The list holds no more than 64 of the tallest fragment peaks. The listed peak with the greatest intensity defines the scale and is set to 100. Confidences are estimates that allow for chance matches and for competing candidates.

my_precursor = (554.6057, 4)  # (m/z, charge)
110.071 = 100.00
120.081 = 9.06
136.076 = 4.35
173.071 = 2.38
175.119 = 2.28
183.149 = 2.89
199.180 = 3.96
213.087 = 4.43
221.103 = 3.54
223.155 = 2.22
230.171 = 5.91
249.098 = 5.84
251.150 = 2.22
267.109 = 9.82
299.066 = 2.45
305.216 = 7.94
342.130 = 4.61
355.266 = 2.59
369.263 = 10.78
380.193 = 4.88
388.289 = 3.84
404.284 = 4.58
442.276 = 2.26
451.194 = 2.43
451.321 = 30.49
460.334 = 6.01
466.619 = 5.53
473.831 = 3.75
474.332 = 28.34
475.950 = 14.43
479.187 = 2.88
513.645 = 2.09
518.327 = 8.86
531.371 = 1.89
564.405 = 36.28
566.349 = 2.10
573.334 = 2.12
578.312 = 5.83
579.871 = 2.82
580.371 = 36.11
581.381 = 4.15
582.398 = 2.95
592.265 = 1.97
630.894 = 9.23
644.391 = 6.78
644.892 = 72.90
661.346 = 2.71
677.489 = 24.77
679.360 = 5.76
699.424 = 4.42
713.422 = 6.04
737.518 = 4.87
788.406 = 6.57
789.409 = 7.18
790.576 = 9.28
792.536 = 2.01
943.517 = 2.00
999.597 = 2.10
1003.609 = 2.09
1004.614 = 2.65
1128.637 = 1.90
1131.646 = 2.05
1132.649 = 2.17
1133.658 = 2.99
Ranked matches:
#1 (+304.21)-K(+304.21)PIPDEHLILK(+304.21) - near certain
Modifications: a TMTpro tag on the N-terminus, a TMTpro tag on K1 and a TMTpro tag on K11 | Mass error: +0.7 ppm | Matched intensity: 72% | Bond coverage: 8 of 10 | Source protein: Protein transport protein Sec31A (SEC31A, O94979) | Protein's organism: Homo sapiens | Precursor neutral mass: 2214.394 Da | Residues the ladder does not order: P2-I3, P4-D5
Matched peaks: H immonium = 110.07; int PD = 213.09; int HL-CO = 223.16; int EH-H2O = 249.10; int HL = 251.15; int EH = 267.11; intact tag = 305.22; int PDE = 342.13; b1++ = 369.26; int EHL = 380.19; y1 = 451.32; b3++ = 474.33; b7+++ = 475.95; int PDEH = 479.19; b8+++ = 513.65; y2 = 564.41; b5++ = 580.37; b6++ = 644.89; y3 = 677.49; b7++ = 713.42; b1 = 737.52; y4 = 790.58

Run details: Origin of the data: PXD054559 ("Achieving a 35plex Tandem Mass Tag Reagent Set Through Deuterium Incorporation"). The sample was taken from Homo sapiens. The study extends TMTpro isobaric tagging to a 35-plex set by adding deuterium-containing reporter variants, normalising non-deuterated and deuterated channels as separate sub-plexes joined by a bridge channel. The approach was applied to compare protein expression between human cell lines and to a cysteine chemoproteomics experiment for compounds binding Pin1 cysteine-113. Sample details: material: cells. The protease here was trypsin. Ion dissociation was performed by HCD.